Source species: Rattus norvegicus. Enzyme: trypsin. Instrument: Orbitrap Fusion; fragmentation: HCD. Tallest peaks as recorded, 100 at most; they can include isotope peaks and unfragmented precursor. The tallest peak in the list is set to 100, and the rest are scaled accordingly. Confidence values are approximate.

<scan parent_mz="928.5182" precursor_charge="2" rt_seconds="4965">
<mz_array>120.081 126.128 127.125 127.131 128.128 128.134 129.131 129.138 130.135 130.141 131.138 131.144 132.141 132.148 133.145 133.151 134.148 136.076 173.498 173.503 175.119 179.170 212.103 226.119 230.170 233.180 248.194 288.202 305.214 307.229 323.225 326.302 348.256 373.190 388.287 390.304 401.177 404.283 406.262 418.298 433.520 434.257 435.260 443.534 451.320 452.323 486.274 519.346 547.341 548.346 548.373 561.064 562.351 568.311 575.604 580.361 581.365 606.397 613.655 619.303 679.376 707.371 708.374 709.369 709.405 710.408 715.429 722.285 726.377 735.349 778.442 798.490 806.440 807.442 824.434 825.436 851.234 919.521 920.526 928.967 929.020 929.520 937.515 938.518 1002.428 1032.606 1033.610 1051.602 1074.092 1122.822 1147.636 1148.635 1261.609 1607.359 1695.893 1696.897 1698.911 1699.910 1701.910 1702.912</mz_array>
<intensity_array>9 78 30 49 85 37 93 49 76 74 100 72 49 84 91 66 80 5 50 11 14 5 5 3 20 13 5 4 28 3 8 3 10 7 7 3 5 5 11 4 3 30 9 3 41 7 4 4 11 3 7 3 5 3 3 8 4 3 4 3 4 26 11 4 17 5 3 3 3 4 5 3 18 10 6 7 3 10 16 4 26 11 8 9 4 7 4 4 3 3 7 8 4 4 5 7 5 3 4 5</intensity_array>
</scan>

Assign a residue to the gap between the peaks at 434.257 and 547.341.
Peak-to-peak difference 113.084; matches leucine or isoleucine (L/I), residue mass 113.084.

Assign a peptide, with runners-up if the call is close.
  (+304.21)-ELC(+57.02)VLLDEEK(+304.21) (99%)

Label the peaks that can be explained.
126.128,tag reporter
127.125,tag reporter
127.131,tag reporter
128.128,tag reporter
128.134,tag reporter
129.131,tag reporter
129.138,tag reporter
130.135,tag reporter
130.141,tag reporter
131.138,tag reporter
131.144,tag reporter
132.141,tag reporter
132.148,tag reporter
133.145,tag reporter
133.151,tag reporter
134.148,tag reporter
305.214,whole tag
373.190,int. LC(+57.02)V
406.262,a1
434.257,b1
435.260,b1 M+1
451.320,y1
452.323,y1 M+1
486.274,int. LC(+57.02)VL
519.346,a2
547.341,b2
548.346,b2 M+1
562.351,y2-18
580.361,y2
581.365,y2 M+1
679.376,a3
707.371,b3
708.374,b3 M+1
709.405,y3
710.408,y3 M+1
778.442,a4
806.440,b4
807.442,b4 M+1
824.434,y4
919.521,b5
937.515,y5
1032.606,b6
1033.610,b6 M+1
1147.636,b7
1148.635,b7 M+1

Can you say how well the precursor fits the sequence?
Since the calculated m/z is 928.5202, the error works out to -2.1 ppm.